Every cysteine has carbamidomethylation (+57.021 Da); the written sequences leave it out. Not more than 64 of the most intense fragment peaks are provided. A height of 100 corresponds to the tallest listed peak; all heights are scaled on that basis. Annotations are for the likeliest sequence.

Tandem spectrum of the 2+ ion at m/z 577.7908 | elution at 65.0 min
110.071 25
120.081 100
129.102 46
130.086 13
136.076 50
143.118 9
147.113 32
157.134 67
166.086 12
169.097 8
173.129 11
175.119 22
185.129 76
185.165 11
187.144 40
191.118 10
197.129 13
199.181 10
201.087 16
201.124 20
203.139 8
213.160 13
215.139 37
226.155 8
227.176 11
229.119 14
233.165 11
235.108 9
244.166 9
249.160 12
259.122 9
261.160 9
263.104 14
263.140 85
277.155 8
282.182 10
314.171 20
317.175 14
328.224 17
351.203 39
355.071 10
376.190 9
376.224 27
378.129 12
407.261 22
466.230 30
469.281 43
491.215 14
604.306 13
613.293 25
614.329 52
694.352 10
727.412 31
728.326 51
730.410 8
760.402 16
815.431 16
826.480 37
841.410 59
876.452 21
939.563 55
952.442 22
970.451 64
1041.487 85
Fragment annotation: 120.08: imm. F, 1041.49: y9, 185.13: b2, 157.13: a2, 970.45: y8, 841.41: y7, 728.33: y6, 129.10: y1-H2O, 351.20: y3, 147.11: y1, 466.23: y4, 613.29: y5, 952.44: y8-H2O, 314.17: b3, 201.12: internal-LD-CO, 201.09: internal-AE, 491.22: internal-LDFD, 263.10: internal-DF, 229.12: internal-LD, 130.09: y1-NH3, 378.13: internal-DFD, 235.11: internal-DF-CO
What it could be:
#1 IAELDFDFGK [0.99]
PTMs: none
Molecular formula: C54H79N11O17
Mass error: +1.3 ppm
Cleavages seen: 8 of 9
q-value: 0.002
Observed mass: 1153.567 Da
Termini: one end was not made by the enzyme
Residues the ladder does not order: F8-G9

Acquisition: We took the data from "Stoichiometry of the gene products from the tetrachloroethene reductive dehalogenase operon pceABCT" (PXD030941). Enzymatic digestion was performed using trypsin. Instrument = Orbitrap Exploris 480.